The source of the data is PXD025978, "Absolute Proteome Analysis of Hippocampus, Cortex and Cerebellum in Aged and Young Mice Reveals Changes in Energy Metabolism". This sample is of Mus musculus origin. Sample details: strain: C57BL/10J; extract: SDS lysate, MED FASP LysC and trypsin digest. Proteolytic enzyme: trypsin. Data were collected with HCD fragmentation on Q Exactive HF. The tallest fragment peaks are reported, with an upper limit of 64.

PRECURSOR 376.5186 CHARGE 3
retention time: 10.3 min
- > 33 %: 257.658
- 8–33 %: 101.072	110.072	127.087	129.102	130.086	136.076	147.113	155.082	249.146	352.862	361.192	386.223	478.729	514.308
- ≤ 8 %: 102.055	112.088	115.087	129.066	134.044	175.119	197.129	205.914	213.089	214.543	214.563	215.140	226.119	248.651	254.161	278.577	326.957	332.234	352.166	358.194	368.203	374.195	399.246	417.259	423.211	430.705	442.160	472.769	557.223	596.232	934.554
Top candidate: GPQTDDPRNK
Est. probability: 95%
Calculated mass: 1126.5367 Da | Protein: Protein kinase C gamma type (Prkcg, P63318) | Location: 91-100 | Measured neutral mass: 1126.534 Da | Stretches of unproven order: G1-P2, T4-D6, R8-N9
Labelled peaks: 101.072 Q immonium | 112.088 R-NH3 immonium | 127.087 a2 | 129.102 y1-H2O | 130.086 y1-NH3 | 147.113 y1 | 155.082 b2 | 213.089 internal-DP | 226.119 internal-PQ | 249.146 y4-NH3²⁺ | 254.161 internal-PR | 257.658 y4²⁺ | 368.203 internal-PRN | 399.246 y3-H2O | 417.259 y3 | 423.211 y7²⁺ | 478.729 y8-NH3²⁺ | 514.308 y4 | 557.223 internal-PQTDD | 596.232 b6-H2O